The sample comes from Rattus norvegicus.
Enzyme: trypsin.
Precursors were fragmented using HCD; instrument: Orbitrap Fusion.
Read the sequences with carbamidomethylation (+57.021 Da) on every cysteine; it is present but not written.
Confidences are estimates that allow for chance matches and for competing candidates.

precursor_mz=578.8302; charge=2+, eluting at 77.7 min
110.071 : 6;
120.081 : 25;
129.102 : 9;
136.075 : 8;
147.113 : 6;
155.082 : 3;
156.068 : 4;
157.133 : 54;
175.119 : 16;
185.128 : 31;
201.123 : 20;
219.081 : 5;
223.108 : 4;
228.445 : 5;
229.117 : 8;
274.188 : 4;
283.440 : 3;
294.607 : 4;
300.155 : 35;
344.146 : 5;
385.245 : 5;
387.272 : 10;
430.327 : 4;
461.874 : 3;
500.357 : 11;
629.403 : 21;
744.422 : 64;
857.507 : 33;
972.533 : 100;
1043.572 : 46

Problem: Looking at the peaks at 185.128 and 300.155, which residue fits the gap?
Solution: The gap amounts to 115.027; the matching residue is aspartate (D) at residue mass 115.027.

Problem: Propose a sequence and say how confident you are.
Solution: LADLDELLVR (prob. 99%)

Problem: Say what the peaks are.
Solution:
157.133,a2
175.119,y1
185.128,b2
201.123,internal DL-28
229.117,internal DL
274.188,y2
300.155,b3
344.146,internal DLD
387.272,y3
500.357,y4
629.403,y5
744.422,y6
857.507,y7
972.533,y8
1043.572,y9

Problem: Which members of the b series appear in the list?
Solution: b2 and b3.

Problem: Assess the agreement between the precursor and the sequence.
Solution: Theory gives m/z 578.8322; the error is then -3.5 ppm.